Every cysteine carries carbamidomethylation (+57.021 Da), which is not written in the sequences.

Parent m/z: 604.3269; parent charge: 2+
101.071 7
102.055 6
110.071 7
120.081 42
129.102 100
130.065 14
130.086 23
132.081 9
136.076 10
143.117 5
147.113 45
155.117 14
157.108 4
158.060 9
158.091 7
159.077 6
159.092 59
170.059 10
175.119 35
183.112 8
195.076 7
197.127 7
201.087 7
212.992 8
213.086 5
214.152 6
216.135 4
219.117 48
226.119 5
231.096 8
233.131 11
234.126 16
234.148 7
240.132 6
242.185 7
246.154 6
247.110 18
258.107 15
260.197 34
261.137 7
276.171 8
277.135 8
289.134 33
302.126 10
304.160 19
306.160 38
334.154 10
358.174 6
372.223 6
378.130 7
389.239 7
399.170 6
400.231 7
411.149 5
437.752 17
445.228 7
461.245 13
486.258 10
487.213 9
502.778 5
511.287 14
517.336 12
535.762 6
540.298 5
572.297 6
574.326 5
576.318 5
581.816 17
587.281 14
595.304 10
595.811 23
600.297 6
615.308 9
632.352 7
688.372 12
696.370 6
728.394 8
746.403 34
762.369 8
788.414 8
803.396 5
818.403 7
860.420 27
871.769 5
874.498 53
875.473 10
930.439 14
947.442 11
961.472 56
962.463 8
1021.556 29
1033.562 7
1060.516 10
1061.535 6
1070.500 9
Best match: WFKNDKEIK (almost certain, 99%)
Elemental formula: C57H86N14O15
Theoretical neutral mass: 1206.6397 Da
Precursor mass error: -0.4 ppm
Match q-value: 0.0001
From protein: Cell adhesion molecule 2 (Cadm2, Q8BLQ9)
Taxon: Mus musculus
Order taken from the database: N4-D5
Fragment assignments: 147.11 = y1; 260.20 = y2; 389.24 = y3; 517.34 = y4; 746.40 = y6; 874.50 = y7; 437.75 = y7^2+; 1021.56 = y8; 511.29 = y8^2+; 334.15 = b2; 1061.54 = b8; 129.10 = y1-18; 130.09 = y1-17; 242.19 = y2-18; 728.39 = y6-18; 502.78 = y8-17^2+; 445.23 = b3-17; 930.44 = b7-18; 306.16 = a2; 595.81 = precursor-17^2+; 358.17 = internal KND; 486.26 = internal DKEI; 487.21 = internal NDKE; 102.06 = immonium E; 120.08 = immonium F; 159.09 = immonium W

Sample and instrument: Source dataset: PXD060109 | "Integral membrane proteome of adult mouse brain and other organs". This one is from Mus musculus. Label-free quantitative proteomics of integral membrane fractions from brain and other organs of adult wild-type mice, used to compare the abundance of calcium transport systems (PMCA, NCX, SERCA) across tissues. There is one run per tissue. Sample details: genotype: wild type; material: forebrain; extract: integral membrane fraction (carbonate-extracted); time: adult. For digestion, trypsin was used.